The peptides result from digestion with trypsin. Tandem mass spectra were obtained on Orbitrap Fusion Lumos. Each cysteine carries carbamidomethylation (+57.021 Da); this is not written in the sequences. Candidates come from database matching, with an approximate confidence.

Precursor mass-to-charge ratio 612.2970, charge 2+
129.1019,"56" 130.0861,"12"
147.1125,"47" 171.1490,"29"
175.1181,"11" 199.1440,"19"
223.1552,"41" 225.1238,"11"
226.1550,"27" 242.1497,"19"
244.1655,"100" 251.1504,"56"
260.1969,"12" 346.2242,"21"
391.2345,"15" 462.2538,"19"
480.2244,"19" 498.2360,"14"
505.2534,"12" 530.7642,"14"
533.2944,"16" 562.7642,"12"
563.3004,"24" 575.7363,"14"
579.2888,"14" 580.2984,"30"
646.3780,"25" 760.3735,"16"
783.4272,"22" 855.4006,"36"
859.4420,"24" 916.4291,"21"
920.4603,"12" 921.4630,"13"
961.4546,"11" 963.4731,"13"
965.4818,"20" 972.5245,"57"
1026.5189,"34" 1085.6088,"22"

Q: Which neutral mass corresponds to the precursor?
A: 1222.579 Da, found by subtracting 1.00728 from the m/z and multiplying the difference by 2.

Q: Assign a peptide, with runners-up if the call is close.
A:
* VGM[Oxidation]HQYTFPK (prob. 0.99)

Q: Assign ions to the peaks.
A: 147.1125 (y1), 244.1655 (y2), 391.2345 (y3), 920.4603 (y7), 562.7642 (y9++), 130.0861 (y1-NH3), 226.1550 (y2-H2O), 530.7642 (y9-CH4SO++), 505.2534 (b5-CH4SO), 916.4291 (b8-CH4SO), 129.1019 (a2), 580.2984 (prec-CH4SO++), 921.4630 (y7 13C)

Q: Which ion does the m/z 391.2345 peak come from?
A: It is y3 at m/z 391.2345: the last 3 residues (FPK), charge 1+.

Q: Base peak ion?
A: At m/z 244.1655 the ion is y2, which denotes the last 2 residues (PK), charge 1+.

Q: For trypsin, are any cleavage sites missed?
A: No missed cleavages.

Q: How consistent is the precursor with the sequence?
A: The calculated value is m/z 612.2975, and the resulting error is -0.8 ppm.